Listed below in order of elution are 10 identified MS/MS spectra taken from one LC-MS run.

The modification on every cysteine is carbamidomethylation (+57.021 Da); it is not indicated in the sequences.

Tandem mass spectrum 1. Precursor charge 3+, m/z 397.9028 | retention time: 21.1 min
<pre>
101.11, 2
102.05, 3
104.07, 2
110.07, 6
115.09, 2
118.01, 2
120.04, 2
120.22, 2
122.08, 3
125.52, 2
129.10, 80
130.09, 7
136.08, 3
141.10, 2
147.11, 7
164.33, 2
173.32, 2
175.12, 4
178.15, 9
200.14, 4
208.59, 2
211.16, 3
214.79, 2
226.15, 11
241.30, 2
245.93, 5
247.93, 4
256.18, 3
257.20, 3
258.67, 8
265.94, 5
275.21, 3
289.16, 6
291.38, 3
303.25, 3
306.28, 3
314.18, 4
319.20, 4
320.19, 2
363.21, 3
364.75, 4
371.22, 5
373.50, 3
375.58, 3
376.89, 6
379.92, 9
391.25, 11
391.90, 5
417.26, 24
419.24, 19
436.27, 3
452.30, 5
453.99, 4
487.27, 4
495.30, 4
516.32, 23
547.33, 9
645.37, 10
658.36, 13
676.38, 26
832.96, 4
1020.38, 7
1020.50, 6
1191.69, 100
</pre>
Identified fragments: {"imm. K": 101.11, "imm. E": 102.05, "imm. Y": 136.08, "y1": 175.12, "b2": 256.18, "y4^2+": 258.67, "y2": 289.16, "y5-H2O^2+": 314.18, "a3": 391.25, "prec-H2O^3+": 391.90, "y3": 417.26, "b3": 419.24, "y4": 516.32, "b4": 547.33, "y5": 645.37, "b5-H2O": 658.36, "b5": 676.38, "prec": 1191.69}
Candidate: RVYKEVKNR (very high)
Chemical formula: C52H90N18O14; Neutral mass: 1190.687 Da

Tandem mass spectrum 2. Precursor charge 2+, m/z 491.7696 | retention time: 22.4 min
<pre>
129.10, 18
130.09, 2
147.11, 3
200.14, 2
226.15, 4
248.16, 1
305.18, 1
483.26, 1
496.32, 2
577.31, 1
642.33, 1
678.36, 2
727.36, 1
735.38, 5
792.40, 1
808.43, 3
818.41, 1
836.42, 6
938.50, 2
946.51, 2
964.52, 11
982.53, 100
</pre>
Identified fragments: {"y1-H2O": 129.10, "y1-NH3": 130.09, "y1": 147.11, "y2": 248.16, "y3": 305.18, "prec-NH3^2+": 483.26, "b5": 577.31, "b6": 678.36, "y7": 727.36, "b7": 735.38, "a8": 808.43, "b8-H2O": 818.41, "b8": 836.42, "prec": 982.53}
Candidate: RVYGTTGTK (very high)
Chemical formula: C42H71N13O14; Neutral mass: 981.525 Da

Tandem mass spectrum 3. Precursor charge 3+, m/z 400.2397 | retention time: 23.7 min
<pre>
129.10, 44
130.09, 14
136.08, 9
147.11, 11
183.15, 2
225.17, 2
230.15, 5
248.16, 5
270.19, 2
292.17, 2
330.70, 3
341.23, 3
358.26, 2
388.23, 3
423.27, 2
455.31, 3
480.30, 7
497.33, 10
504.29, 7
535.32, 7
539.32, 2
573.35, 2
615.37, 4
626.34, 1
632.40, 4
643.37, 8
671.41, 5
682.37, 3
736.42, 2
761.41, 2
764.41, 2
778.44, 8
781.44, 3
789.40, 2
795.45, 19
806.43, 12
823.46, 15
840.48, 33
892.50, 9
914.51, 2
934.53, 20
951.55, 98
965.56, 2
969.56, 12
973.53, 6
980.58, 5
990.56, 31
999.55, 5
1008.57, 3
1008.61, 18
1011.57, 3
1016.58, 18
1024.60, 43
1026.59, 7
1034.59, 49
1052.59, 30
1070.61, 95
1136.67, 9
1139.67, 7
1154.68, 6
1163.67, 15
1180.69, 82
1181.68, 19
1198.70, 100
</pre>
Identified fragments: {"y1-H2O": 129.10, "y1-NH3": 130.09, "imm. Y": 136.08, "y1": 147.11, "y2-H2O": 230.15, "y2": 248.16, "b2": 270.19, "b5^2+": 330.70, "b3": 341.23, "b4-NH3": 480.30, "b4": 497.33, "LARY internal": 504.29, "y4": 539.32, "b5-NH3": 643.37, "b6-NH3": 806.43, "b6": 823.46, "b7-NH3": 934.53, "b7": 951.55, "b8-H2O": 1034.59, "prec": 1198.70}
Candidate: RLARYYKTK (very high)
Chemical formula: C55H91N17O13; Neutral mass: 1197.697 Da

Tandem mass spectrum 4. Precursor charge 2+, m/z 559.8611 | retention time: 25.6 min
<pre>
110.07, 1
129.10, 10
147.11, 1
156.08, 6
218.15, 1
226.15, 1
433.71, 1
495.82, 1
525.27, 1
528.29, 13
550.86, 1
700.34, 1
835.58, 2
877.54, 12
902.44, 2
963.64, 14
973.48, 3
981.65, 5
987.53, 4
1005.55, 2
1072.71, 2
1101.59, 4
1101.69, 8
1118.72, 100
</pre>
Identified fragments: {"imm. H": 110.07, "y1": 156.08, "y8^2+": 495.82, "b7": 835.58, "y7": 877.54, "b8": 963.64, "prec": 1118.72}
Candidate: KLPRKVLQH (very high)
Chemical formula: C51H91N17O11; Neutral mass: 1117.708 Da

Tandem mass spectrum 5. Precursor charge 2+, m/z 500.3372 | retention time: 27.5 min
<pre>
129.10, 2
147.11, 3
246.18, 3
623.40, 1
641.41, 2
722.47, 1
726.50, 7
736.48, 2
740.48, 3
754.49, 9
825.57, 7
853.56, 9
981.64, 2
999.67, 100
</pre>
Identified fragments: {"y1-H2O": 129.10, "y1": 147.11, "y2": 246.18, "b6-H2O": 623.40, "b6": 641.41, "a7": 726.50, "b7-H2O": 736.48, "b7": 754.49, "a8": 825.57, "b8": 853.56, "prec": 999.67}
Candidate: RVKGVTIVK (high)
Chemical formula: C45H86N14O11; Neutral mass: 998.660 Da

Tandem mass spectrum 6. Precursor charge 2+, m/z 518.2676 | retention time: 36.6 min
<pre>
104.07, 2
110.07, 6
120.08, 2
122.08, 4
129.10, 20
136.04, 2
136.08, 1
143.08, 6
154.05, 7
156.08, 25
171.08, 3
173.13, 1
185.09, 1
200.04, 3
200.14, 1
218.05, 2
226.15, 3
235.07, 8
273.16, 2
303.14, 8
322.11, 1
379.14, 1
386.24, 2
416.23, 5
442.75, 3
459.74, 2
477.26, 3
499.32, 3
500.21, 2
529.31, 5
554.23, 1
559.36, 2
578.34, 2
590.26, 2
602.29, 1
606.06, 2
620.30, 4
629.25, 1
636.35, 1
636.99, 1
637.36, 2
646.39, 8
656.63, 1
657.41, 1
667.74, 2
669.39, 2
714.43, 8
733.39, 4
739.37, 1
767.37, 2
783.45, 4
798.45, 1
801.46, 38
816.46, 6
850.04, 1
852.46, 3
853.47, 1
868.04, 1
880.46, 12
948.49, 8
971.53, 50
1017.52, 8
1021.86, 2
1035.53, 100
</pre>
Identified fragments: {"imm. H": 110.07, "imm. F": 120.08, "y1": 156.08, "b2-CH4SO": 171.08, "b2": 235.07, "SGK internal": 273.16, "y2": 303.14, "b3": 322.11, "SGKI internal": 386.24, "y3": 416.23, "y4": 529.31, "b6-H2O": 602.29, "b6": 620.30, "y5": 657.41, "b7-CH4SO": 669.39, "y6": 714.43, "b7": 733.39, "y7-H2O": 783.45, "y7": 801.46, "b8-CH4SO": 816.46, "b8": 880.46, "y8": 948.49, "prec": 1035.53}
Candidate: SM(ox)SGKILFH (very high)
Chemical formula: C46H74N12O13S; Neutral mass: 1034.521 Da

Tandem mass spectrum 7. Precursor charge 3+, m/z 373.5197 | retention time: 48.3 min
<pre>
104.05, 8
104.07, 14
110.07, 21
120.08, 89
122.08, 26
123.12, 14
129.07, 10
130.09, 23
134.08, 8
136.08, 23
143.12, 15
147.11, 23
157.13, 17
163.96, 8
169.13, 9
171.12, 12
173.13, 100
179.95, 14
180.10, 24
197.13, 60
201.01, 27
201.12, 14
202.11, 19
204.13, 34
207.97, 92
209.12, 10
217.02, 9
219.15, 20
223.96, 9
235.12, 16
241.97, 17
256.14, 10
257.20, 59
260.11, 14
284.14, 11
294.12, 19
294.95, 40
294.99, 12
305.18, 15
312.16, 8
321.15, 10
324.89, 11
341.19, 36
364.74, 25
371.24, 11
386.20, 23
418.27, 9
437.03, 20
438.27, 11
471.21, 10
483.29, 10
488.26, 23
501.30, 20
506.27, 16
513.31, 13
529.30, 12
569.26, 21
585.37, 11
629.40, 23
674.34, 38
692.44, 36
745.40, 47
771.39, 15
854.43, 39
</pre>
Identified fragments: {"imm. M": 104.05, "imm. H": 110.07, "imm. F": 120.08, "y1-NH3": 130.09, "y1": 147.11, "a2": 173.13, "b2": 201.12, "y2": 204.13, "y3": 341.19, "y6^2+": 386.20, "WFH internal": 471.21, "y4": 488.26, "y5": 674.34, "y6": 771.39, "y7-CH4SO": 854.43}
Candidate: SLM(ox)PWFHGK (very high)
Chemical formula: C53H75N13O12S; Neutral mass: 1117.537 Da

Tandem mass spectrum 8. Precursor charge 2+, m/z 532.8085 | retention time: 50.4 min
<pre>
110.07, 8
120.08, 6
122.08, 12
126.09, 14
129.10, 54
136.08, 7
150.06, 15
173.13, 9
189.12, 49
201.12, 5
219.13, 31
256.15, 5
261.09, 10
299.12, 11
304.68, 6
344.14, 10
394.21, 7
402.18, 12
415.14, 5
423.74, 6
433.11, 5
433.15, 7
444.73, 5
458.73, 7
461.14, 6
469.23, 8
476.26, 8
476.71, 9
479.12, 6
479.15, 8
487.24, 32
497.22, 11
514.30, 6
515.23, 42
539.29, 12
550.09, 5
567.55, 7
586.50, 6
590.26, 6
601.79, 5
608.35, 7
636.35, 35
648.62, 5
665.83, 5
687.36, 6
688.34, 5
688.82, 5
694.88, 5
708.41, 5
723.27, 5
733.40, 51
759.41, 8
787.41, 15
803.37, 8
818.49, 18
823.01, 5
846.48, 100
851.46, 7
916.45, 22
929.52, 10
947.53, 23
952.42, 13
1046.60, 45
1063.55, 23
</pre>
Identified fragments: {"y2-H2O": 201.12, "y2": 219.13, "b8^2+": 423.74, "b5": 539.29, "a6": 608.35, "b6": 636.35, "b7": 733.40, "a8": 818.49, "b8": 846.48, "b9-H2O": 929.52, "b9": 947.53}
Candidate: SPRTPPPLTV (very high)
Chemical formula: C48H81N13O14; Neutral mass: 1063.602 Da

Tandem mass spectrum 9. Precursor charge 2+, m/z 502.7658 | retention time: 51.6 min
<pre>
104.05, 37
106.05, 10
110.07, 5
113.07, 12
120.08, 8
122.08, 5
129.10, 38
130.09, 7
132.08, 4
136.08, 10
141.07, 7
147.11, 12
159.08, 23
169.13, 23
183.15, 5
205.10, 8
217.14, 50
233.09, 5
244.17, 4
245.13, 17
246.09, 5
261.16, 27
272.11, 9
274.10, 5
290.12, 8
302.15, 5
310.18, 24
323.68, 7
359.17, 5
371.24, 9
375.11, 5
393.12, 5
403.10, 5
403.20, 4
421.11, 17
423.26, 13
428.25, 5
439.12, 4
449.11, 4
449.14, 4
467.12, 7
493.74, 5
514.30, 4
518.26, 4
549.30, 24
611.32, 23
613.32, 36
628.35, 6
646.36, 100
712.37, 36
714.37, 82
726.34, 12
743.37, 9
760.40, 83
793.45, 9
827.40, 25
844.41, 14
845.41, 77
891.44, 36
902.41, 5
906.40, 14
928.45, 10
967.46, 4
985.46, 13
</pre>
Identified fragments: {"imm. M": 104.05, "imm. F": 120.08, "y1-H2O": 129.10, "y1-NH3": 130.09, "y1": 147.11, "a2": 217.14, "b2": 245.13, "PFG internal": 302.15, "y6^2+": 323.68, "b3": 359.17, "y5": 549.30, "y6-H2O": 628.35, "y6": 646.36, "y7-NH3": 743.37, "y7": 760.40, "y8": 891.44}
Candidate: IMNPPFGTK (very high)
Chemical formula: C46H73N11O12S; Neutral mass: 1003.517 Da
Probably co-isolated: GTMTGMLYK/2 at m/z 501.24, with b2 159.08, b3 290.12, y2 310.18, y3 423.26, y5 611.32, y6 712.37

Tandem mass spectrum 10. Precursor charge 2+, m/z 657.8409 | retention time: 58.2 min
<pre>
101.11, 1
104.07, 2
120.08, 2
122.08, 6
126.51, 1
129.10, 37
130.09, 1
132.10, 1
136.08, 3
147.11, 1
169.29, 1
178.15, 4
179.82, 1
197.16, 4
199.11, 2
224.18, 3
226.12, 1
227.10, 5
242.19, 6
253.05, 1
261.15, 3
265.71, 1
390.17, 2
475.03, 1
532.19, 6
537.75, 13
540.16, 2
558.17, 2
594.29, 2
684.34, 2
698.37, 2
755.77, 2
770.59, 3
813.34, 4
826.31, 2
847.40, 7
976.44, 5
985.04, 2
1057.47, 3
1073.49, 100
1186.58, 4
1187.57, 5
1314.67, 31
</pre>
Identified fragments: {"a1": 101.11, "imm. F": 120.08, "y1-H2O": 129.10, "y1-NH3": 130.09, "imm. Y": 136.08, "y1": 147.11, "PE-CO internal": 199.11, "b2-H2O": 224.18, "PE internal": 227.10, "b2": 242.19, "y2": 261.15, "PEY internal": 390.17, "y5": 684.34, "PEYFFE internal": 813.34, "y6": 847.40, "y7": 976.44, "y8": 1073.49, "y9": 1186.58, "y9 13C": 1187.57, "prec": 1314.67}
Candidate: KLPEYFFENK (very high)
Chemical formula: C64H91N13O17; Neutral mass: 1313.667 Da

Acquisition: organism=Homo sapiens. Detergent lysis, W6/32 anti-HLA class I immunoprecipitation, acid elution, reversed-phase prefractionation pooled into two fractions (odd/even), nano-UPLC-MS/MS on Orbitrap Fusion Lumos, unspecific cleavage, label-free. No protease digestion was performed before the peptides were measured. Instrument of acquisition: Orbitrap Fusion Lumos.